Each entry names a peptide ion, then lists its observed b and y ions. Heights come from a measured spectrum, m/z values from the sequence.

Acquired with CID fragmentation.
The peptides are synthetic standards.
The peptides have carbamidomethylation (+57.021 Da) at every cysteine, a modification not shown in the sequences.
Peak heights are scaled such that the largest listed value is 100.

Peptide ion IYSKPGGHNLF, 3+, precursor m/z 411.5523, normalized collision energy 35
    [166.09]=34 "y1"
    [246.64]=6 "b4++"
    [277.15]=19 "b2"
    [279.17]=3 "y2"
    [294.15]=1 "y5++"
    [323.68]=2 "b6++"
    [364.19]=2 "b3"
    [371.19]=3 "y7++"
    [393.21]=11 "y3"
    [420.72]=1 "b8++"
    [435.24]=1 "y8++"
    [477.74]=17 "b9++"
    [478.75]=100 "y9++"
    [492.28]=2 "b4"
    [534.29]=63 "b10++"
    [560.28]=70 "y10++"
    [741.37]=9 "y7"

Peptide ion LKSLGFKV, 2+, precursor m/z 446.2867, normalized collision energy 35
    [225.64]=3 "y4++"
    [242.19]=26 "b2"
    [246.18]=7 "y2"
    [325.70]=3 "y6++"
    [329.22]=5 "b3"
    [387.75]=14 "b7++"
    [389.74]=14 "y7++"
    [393.25]=3 "y3"
    [450.27]=5 "y4"
    [499.32]=1 "b5"
    [563.36]=12 "y5"
    [646.39]=14 "b6"
    [650.39]=100 "y6"
    [774.49]=9 "b7"
    [778.48]=4 "y7"

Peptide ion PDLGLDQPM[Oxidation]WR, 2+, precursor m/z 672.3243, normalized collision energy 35
    [213.09]=12 "b2"
    [326.17]=14 "b3"
    [361.20]=5 "y2"
    [367.18]=2 "y5++"
    [383.19]=8 "b4"
    [424.69]=3 "y6++"
    [481.23]=2 "y7++"
    [496.28]=21 "b5"
    [508.23]=5 "y3"
    [509.74]=4 "y8++"
    [566.28]=34 "y9++"
    [605.29]=100 "y4"
    [611.30]=75 "b6"
    [623.80]=3 "y10++"
    [733.35]=93 "y5"
    [739.36]=24 "b7"
    [836.41]=1 "b8"
    [848.37]=86 "y6"
    [961.46]=17 "y7"
    [983.45]=3 "b9"
    [1018.48]=44 "y8"
    [1131.56]=18 "y9"
    [1169.53]=7 "b10"
    [1246.59]=5 "y10"

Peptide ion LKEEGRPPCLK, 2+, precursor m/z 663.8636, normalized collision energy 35
    [242.19]=13 "b2"
    [260.20]=3 "y2"
    [371.23]=16 "b3"
    [414.23]=3 "y7++"
    [420.23]=4 "y3"
    [478.75]=5 "y8++"
    [500.27]=9 "b4"
    [517.28]=5 "y4"
    [534.27]=24 "b9++"
    [543.27]=42 "y9++"
    [557.29]=3 "b5"
    [590.81]=53 "b10++"
    [607.32]=57 "y10++"
    [614.33]=80 "y5"
    [713.39]=76 "b6"
    [770.43]=5 "y6"
    [810.45]=6 "b7"
    [827.46]=56 "y7"
    [907.50]=1 "b8"
    [956.50]=51 "y8"
    [1067.53]=23 "b9"
    [1085.54]=100 "y9"
    [1180.61]=14 "b10"

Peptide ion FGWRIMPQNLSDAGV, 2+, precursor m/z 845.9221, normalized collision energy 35
    [361.17]=1 "y4"
    [444.73]=2 "b7++"
    [448.20]=4 "y5"
    [508.76]=1 "b8++"
    [547.28]=6 "b4"
    [561.29]=2 "y6"
    [622.32]=6 "b10++"
    [650.84]=1 "y12++"
    [660.36]=10 "b5"
    [665.84]=4 "b11++"
    [675.33]=4 "y7"
    [723.35]=15 "b12++"
    [758.87]=35 "b13++"
    [772.39]=8 "y14++"
    [787.38]=49 "b14++"
    [791.40]=100 "b6"
    [803.39]=7 "y8"
    [888.45]=2 "b7"
    [900.44]=70 "y9"
    [1016.51]=7 "b8"
    [1031.48]=8 "y10"
    [1130.56]=7 "b9"
    [1144.57]=3 "y11"
    [1243.64]=18 "b10"
    [1330.67]=6 "b11"
    [1445.70]=2 "b12"

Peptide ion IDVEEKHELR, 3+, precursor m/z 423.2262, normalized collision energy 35
    [229.12]=12 "b2"
    [277.66]=5 "y4++"
    [288.20]=5 "y2"
    [328.19]=1 "b3"
    [341.70]=6 "y5++"
    [406.22]=7 "y6++"
    [417.25]=6 "y3"
    [470.75]=7 "y7++"
    [490.74]=2 "b8++"
    [520.28]=60 "y8++"
    [554.30]=6 "y4"
    [577.79]=100 "y9++"
    [586.27]=1 "b5"

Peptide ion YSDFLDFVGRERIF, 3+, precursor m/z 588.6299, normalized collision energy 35
    [251.10]=10 "b2"
    [366.13]=4 "b3"
    [389.22]=3 "y6++"
    [438.76]=1 "y7++"
    [512.29]=10 "y8++"
    [513.20]=10 "b4"
    [569.80]=10 "y9++"
    [626.28]=24 "b5"
    [699.88]=40 "y11++"
    [741.31]=1 "b6"
    [757.39]=100 "y12++"
    [800.91]=35 "y13++"

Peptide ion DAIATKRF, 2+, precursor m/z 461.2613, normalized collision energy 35
    [166.09]=14 "y1"
    [187.07]=16 "b2"
    [276.17]=8 "y4++"
    [300.16]=25 "b3"
    [311.69]=10 "y5++"
    [322.19]=9 "y2"
    [368.23]=74 "y6++"
    [371.19]=11 "b4"
    [378.72]=58 "b7++"
    [403.75]=64 "y7++"
    [450.28]=18 "y3"
    [472.24]=2 "b5"
    [551.33]=47 "y4"
    [600.34]=2 "b6"
    [622.37]=100 "y5"
    [735.45]=12 "y6"
    [756.44]=12 "b7"

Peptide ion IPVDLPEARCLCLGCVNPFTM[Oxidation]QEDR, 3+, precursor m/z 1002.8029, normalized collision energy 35
    [419.19]=2 "y3"
    [425.24]=13 "b4"
    [520.23]=14 "y8++"
    [538.32]=9 "b5"
    [547.25]=4 "y4"
    [576.30]=1 "b10++"
    [577.25]=5 "y9++"
    [626.78]=6 "y10++"
    [635.38]=1 "b6"
    [694.28]=7 "y5"
    [706.80]=4 "y11++"
    [712.85]=9 "b12++"
    [735.31]=5 "y12++"
    [764.42]=4 "b7"
    [769.40]=3 "b13++"
    [791.85]=4 "y13++"
    [795.33]=9 "y6"
    [797.91]=5 "b14++"
    [835.46]=3 "b8"
    [871.87]=9 "y14++"
    [877.92]=7 "b15++"
    [927.46]=28 "b16++"
    [928.41]=20 "y15++"
    [942.40]=6 "y7"
    [984.48]=59 "b17++"
    [991.56]=4 "b9"
    [1039.45]=54 "y8"
    [1086.48]=5 "y17++"
    [1106.54]=6 "b19++"
    [1121.99]=12 "y18++"
    [1151.59]=8 "b10"
    [1153.49]=37 "y9"
    [1186.52]=3 "y19++"
    [1230.58]=2 "b21++"
    [1235.04]=100 "y20++"
    [1252.56]=9 "y10"
    [1264.67]=3 "b11"
    [1291.58]=25 "y21++"
    [1294.61]=3 "b22++"
    [1349.10]=31 "y22++"
    [1359.13]=2 "b23++"
    [1398.63]=22 "y23++"
    [1412.59]=2 "y11"
    [1416.64]=8 "b24++"
    [1424.70]=4 "b12"
    [1447.16]=9 "y24++"
    [1469.61]=7 "y12"
    [1537.79]=4 "b13"
    [1582.70]=2 "y13"
    [1594.81]=2 "b14"
    [1742.73]=1 "y14"
    [1855.81]=1 "y15"
    [1967.95]=2 "b17"

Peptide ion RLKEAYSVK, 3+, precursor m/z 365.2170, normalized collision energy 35
    [135.60]=26 "b2++"
    [147.11]=42 "y1"
    [246.18]=16 "y2"
    [248.64]=5 "y4++"
    [264.17]=37 "b4++"
    [270.19]=26 "b2"
    [284.16]=11 "y5++"
    [299.69]=42 "b5++"
    [333.21]=47 "y3"
    [348.68]=32 "y6++"
    [381.22]=16 "b6++"
    [398.29]=58 "b3"
    [412.73]=11 "y7++"
    [424.73]=21 "b7++"
    [469.27]=16 "y8++"
    [474.27]=100 "b8++"
    [496.28]=42 "y4"
    [527.33]=11 "b4"
    [567.31]=32 "y5"
    [598.37]=5 "b5"
    [696.36]=5 "y6"

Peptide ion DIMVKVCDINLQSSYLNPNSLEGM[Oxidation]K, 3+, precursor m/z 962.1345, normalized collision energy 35
    [294.15]=2 "y2"
    [343.70]=1 "b6++"
    [351.17]=3 "y3"
    [360.16]=6 "b3"
    [397.69]=12 "y7++"
    [423.71]=2 "b7++"
    [446.22]=4 "y8++"
    [459.23]=4 "b4"
    [480.21]=3 "y4"
    [481.23]=3 "b8++"
    [503.24]=6 "y9++"
    [537.77]=3 "b9++"
    [559.78]=4 "y10++"
    [587.32]=8 "b5"
    [593.30]=5 "y5"
    [594.79]=3 "b10++"
    [641.31]=4 "y11++"
    [651.33]=10 "b11++"
    [680.33]=10 "y6"
    [684.83]=6 "y12++"
    [686.39]=7 "b6"
    [715.36]=12 "b12++"
    [728.34]=10 "y13++"
    [758.88]=8 "b13++"
    [792.37]=10 "y14++"
    [794.37]=8 "y7"
    [802.39]=8 "b14++"
    [846.42]=12 "b7"
    [848.91]=15 "y15++"
    [883.93]=16 "b15++"
    [891.42]=100 "y8"
    [905.94]=13 "y16++"
    [940.47]=54 "b16++"
    [997.49]=22 "b17++"
    [1005.47]=56 "y9"
    [1046.02]=6 "b18++"
    [1074.53]=17 "b9"
    [1100.01]=7 "y19++"
    [1103.04]=9 "b19++"
    [1118.55]=25 "y10"
    [1146.55]=10 "b20++"
    [1149.54]=3 "y20++"
    [1188.58]=12 "b10"
    [1203.10]=16 "b21++"
    [1213.59]=11 "y21++"
    [1263.12]=9 "y22++"
    [1267.62]=12 "b22++"
    [1281.61]=11 "y11"
    [1296.13]=6 "b23++"
    [1301.66]=7 "b11"
    [1328.64]=3 "y23++"
    [1368.65]=5 "y12"
    [1369.65]=14 "b24++"
    [1429.72]=7 "b12"
    [1455.68]=7 "y13"
    [1516.75]=3 "b13"
    [1583.74]=2 "y14"
    [1603.78]=3 "b14"
    [1766.85]=1 "b15"
    [1993.97]=2 "b17"

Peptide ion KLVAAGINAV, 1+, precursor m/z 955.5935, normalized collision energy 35
    [341.25]=4 "b3"
    [412.29]=16 "b4"
    [483.33]=24 "b5"
    [540.35]=10 "b6"
    [544.31]=6 "y6"
    [615.35]=11 "y7"
    [653.43]=87 "b7"
    [714.41]=4 "y8"
    [767.48]=37 "b8"
    [827.50]=4 "y9"
    [838.51]=100 "b9"